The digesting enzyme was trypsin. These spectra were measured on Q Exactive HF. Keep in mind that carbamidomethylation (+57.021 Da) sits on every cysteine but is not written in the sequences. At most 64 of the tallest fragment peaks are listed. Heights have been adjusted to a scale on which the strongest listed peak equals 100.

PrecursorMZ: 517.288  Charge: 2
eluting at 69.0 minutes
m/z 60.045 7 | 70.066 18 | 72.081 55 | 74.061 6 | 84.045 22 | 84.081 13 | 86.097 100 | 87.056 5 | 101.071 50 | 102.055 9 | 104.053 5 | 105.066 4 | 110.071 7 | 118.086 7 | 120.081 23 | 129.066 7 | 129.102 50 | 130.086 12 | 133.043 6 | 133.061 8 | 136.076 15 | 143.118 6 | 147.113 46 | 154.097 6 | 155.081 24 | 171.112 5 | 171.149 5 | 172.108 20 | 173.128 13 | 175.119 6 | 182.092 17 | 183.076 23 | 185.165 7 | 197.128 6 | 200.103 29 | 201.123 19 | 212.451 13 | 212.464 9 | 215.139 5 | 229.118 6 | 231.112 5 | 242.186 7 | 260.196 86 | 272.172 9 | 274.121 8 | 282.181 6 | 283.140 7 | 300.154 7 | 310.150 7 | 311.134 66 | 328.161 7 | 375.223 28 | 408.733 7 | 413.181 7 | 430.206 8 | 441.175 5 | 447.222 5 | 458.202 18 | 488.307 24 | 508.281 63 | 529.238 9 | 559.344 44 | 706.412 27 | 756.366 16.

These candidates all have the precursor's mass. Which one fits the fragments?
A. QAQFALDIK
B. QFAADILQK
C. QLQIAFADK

Which one? A, QAQFALDIK.

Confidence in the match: near certain
Fragment annotation: 86.097 [immonium L/I], 260.196 [y2], 311.134 [b3-NH3], 508.281 [precursor-H2O²⁺], 129.102 [y1-H2O], 101.071 [a1], 147.113 [y1], 559.344 [y5], 200.103 [b2], 375.223 [y3], 706.412 [y6], 488.307 [y4], 183.076 [b2-NH3], 120.081 [immonium F], 84.045 [immonium Q-NH3], 172.108 [a2], 201.123 [internal LD-CO], 458.202 [b4-NH3], 182.092 [b2-H2O], 756.366 [b7-H2O], 84.081 [immonium K-NH3], 130.086 [y1-NH3], 529.238 [b5-NH3], 242.186 [y2-H2O], 310.150 [b3-H2O], 408.733 [y7-H2O²⁺], 300.154 [internal ALD], 328.161 [b3], 229.118 [internal LD], 447.222 [internal FALD]